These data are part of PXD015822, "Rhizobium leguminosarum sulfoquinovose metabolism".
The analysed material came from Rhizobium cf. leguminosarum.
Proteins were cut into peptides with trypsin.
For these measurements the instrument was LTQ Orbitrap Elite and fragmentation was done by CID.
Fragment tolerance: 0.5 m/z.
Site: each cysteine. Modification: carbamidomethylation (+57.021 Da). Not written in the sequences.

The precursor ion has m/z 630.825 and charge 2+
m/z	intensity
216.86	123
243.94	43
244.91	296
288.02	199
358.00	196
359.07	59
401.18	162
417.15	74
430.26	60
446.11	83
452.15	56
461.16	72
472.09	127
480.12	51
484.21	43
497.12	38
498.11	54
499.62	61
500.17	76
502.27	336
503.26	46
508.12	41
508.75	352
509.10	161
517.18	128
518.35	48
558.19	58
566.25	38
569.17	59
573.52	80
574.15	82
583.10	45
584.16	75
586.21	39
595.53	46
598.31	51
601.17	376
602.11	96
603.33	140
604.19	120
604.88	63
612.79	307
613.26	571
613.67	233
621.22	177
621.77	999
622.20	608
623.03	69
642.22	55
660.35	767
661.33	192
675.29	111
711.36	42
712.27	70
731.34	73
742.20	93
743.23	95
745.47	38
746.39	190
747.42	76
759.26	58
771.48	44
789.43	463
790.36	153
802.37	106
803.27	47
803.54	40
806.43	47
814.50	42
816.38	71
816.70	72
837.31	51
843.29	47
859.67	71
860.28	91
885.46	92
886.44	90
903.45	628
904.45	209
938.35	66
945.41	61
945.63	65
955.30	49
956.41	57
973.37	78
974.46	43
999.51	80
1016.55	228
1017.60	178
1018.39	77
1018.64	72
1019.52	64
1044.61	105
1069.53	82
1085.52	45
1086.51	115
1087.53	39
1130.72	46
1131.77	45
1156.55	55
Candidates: {"DELNEGTTLLR": "99%"}
Modifications: none
Elemental formula: C52H89N15O21
Monoisotopic mass: 1259.6357 Da
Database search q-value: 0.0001
Neutral mass: 1259.635 Da
Stretches of unproven order: D1-E2
Peak annotations:
| m/z | ion |
|---|---|
| 288.02 | y(2) |
| 401.18 | y(3) |
| 502.27 | y(4) |
| 603.33 | y(5) |
| 660.35 | y(6) |
| 789.43 | y(7) |
| 903.45 | y(8) |
| 452.15 | y(8)(2+) |
| 1016.55 | y(9) |
| 508.75 | y(9)(2+) |
| 244.91 | b(2) |
| 358.00 | b(3) |
| 472.09 | b(4) |
| 601.17 | b(5) |
| 759.26 | b(7) |
| 860.28 | b(8) |
| 973.37 | b(9) |
| 1086.51 | b(10) |
| 885.46 | y(8)-H2O |
| 999.51 | y(9)-NH3 |
| 583.10 | b(5)-H2O |
| 584.16 | b(5)-NH3 |
| 742.20 | b(7)-NH3 |
| 843.29 | b(8)-NH3 |
| 955.30 | b(9)-H2O |
| 956.41 | b(9)-NH3 |
| 1069.53 | b(10)-NH3 |
| 945.41 | a(9) |
| 621.77 | precursor-H2O(2+) |
| 359.07 | b(3) iso1 |
| 503.26 | y(4) iso1 |
| 602.11 | b(5) iso1 |
| 661.33 | y(6) iso1 |
| 790.36 | y(7) iso1 |
| 904.45 | y(8) iso1 |
| 974.46 | b(9) iso1 |
| 1017.60 | y(9) iso1 |
| 1087.53 | b(10) iso1 |